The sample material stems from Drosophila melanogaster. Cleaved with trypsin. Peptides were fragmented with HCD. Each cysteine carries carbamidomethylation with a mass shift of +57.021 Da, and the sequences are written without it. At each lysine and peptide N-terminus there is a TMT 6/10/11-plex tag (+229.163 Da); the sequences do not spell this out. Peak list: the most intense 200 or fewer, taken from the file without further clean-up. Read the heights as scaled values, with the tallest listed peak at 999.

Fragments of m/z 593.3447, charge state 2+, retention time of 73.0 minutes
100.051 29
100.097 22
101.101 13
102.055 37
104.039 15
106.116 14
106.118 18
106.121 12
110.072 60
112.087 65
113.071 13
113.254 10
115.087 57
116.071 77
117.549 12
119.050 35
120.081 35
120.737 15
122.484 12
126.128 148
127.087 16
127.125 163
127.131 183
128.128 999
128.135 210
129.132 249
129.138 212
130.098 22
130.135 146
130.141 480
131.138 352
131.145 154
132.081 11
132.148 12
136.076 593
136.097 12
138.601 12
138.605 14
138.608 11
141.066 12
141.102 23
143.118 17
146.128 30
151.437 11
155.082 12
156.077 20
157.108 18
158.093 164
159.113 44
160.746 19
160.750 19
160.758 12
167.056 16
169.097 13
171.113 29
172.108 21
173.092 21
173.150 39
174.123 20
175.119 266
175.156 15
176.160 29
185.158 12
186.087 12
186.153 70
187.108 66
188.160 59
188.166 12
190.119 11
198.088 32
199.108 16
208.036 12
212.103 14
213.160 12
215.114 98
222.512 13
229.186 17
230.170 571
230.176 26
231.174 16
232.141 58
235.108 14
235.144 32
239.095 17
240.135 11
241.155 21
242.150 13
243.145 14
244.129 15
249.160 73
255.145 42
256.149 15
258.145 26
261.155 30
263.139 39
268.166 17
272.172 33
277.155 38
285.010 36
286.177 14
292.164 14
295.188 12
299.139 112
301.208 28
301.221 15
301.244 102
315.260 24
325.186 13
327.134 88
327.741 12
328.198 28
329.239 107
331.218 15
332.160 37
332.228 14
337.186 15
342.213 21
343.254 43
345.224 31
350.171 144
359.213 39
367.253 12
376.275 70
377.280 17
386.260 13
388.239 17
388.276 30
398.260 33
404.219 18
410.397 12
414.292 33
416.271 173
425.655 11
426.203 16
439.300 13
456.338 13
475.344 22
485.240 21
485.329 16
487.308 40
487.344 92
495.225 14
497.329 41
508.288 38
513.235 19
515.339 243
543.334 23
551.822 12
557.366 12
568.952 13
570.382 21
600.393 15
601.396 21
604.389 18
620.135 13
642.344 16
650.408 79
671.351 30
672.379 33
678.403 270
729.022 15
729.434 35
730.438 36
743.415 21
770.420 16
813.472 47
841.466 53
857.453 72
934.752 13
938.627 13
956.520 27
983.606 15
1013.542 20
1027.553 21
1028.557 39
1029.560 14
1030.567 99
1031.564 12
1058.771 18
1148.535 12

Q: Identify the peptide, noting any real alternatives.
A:
- VSVYYIGR [99%]

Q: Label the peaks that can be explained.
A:
| m/z | ion |
|---|---|
| 112.087 | imm(R-NH3) |
| 126.128 | reporter |
| 127.125 | reporter |
| 127.131 | reporter |
| 128.128 | reporter |
| 128.135 | reporter |
| 129.132 | reporter |
| 129.138 | reporter |
| 130.135 | reporter |
| 130.141 | reporter |
| 131.138 | reporter |
| 131.145 | reporter |
| 132.148 | reporter isotope |
| 136.076 | imm(Y) |
| 143.118 | internal IG-CO |
| 157.108 | y1-H2O |
| 158.093 | y1-NH3 |
| 159.113 | internal SV-CO |
| 169.097 | internal SV-H2O |
| 171.113 | internal IG |
| 175.119 | y1 |
| 187.108 | internal SV |
| 215.114 | y2-NH3 |
| 230.170 | cleaved tag |
| 231.174 | cleaved tag isotope |
| 232.141 | y2 |
| 235.144 | internal VY-CO |
| 249.160 | internal YI-CO |
| 263.139 | internal VY |
| 277.155 | internal YI |
| 299.139 | internal YY-CO |
| 301.244 | a1 |
| 327.134 | internal YY |
| 328.198 | y3-NH3 |
| 329.239 | b1 |
| 332.160 | internal SVY-H2O |
| 345.224 | y3 |
| 350.171 | internal SVY |
| 388.276 | a2 |
| 398.260 | b2-H2O |
| 416.271 | b2 |
| 426.203 | internal VYY |
| 487.344 | a3 |
| 497.329 | b3-H2O |
| 508.288 | y4 |
| 513.235 | internal SVYY |
| 515.339 | b3 |
| 650.408 | a4 |
| 671.351 | y5 |
| 678.403 | b4 |
| 770.420 | y6 |
| 813.472 | a5 |
| 841.466 | b5 |
| 857.453 | y7 |